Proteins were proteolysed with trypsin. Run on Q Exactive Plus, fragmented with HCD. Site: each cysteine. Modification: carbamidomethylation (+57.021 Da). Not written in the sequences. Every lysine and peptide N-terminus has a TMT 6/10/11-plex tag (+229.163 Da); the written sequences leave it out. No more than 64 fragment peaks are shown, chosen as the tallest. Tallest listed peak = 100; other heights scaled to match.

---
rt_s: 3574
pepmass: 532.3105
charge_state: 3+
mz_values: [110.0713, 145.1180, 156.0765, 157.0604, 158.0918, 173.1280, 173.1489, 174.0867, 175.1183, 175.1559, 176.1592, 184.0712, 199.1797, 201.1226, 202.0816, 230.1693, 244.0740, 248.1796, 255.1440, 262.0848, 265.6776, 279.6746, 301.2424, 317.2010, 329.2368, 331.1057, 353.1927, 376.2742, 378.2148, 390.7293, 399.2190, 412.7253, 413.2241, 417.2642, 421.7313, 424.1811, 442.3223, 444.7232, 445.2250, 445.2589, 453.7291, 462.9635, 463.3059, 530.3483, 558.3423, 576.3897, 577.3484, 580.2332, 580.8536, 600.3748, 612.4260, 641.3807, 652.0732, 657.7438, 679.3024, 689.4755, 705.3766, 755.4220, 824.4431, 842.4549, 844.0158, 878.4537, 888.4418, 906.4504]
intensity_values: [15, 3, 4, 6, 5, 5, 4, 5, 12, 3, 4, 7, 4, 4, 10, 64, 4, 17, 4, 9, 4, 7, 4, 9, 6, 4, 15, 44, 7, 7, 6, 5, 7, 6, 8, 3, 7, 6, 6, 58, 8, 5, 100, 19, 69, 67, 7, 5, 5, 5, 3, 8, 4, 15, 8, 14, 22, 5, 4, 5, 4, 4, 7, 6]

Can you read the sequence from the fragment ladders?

The 3+ precursor ion, m/z 532.3105, has neutral mass 1593.910 Da.

y ions, from the C-terminus, starting at water plus a proton (19.018):
y1 376.2742: +357.2564 = K(+229.16)
y2 463.3059: +87.0317 = S
y3 576.3897: +113.0838 = L/I
y4 689.4755: +113.0858 = L/I
Remaining mass between the last y ion and MH+: 905.44 = a gap, not read here

The b ladder begins at 1.007 (a proton) and is read from the N-terminus:
b1 317.2010: +316.1937 = S with the terminal +229.16
b2 445.2589: +128.0579 = Q
b3 558.3423: +113.0834 = L/I
b4 705.3766: +147.0343 = M(+15.99)
b6 906.4504: +201.0738 = tentatively N + S, order unknown

From these steps alone: SQLM[Oxidation][gap 201.0738]LLSK. Leu and Ile weigh the same, so both are written L.

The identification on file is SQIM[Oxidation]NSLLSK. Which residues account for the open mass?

The gap of 201.0738 is NS, calculated 201.075.
Calculated mass 1593.917 Da; observed 1593.910 Da.

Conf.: almost certain, 99%
Fragment matches:
mz,ion
173.1280,int(SL-CO)
174.0867,int(NS-CO)
184.0712,int(NS-H2O)
201.1226,int(SL)
202.0816,int(NS)
230.1693,intact tag
262.0848,int(M[Oxidation]N)
317.2010,b1
376.2742,y1
417.2642,a2
445.2589,b2
463.3059,y2
530.3483,a3
558.3423,b3
576.3897,y3
641.3807,b4-CH4SO
689.4755,y4
705.3766,b4
755.4220,b5-CH4SO
842.4549,b6-CH4SO
878.4537,a6
888.4418,b6-H2O
906.4504,b6